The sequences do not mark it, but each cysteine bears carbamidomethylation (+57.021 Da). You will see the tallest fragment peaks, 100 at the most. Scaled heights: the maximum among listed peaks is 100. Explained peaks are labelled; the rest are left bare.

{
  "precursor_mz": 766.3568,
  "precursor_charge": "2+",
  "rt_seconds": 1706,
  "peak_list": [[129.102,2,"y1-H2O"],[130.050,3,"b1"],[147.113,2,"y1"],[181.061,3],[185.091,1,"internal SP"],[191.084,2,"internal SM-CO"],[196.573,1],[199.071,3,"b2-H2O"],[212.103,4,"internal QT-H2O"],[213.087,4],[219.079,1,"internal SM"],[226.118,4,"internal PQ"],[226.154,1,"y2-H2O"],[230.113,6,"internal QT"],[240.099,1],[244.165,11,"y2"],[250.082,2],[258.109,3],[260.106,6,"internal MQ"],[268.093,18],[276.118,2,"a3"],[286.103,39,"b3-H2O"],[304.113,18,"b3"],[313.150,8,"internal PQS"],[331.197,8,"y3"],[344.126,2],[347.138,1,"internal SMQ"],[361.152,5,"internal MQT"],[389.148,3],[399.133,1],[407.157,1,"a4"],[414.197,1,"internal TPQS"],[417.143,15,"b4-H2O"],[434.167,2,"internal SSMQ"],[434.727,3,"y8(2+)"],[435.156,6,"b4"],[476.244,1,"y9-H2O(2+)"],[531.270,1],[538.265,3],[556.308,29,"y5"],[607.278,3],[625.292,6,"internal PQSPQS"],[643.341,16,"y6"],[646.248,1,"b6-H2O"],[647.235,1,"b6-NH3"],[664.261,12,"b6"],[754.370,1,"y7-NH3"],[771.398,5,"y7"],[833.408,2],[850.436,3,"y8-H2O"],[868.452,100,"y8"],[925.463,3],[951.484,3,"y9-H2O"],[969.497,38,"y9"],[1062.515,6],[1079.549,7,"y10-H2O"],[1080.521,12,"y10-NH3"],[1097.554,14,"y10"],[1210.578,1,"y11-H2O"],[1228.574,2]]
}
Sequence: (ac)-SSSMQTPQSPQSPK
Estimated probability: 0.99
PTMs: acetylation on the N-terminus
Error: +0.4 ppm
Explained intensity: 87%
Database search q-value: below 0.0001
Measured neutral mass: 1530.699 Da
Order not fixed by the main ion series: P10-Q11

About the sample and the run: Origin (species): Sordaria macrospora. The peptides come from proteins digested with trypsin.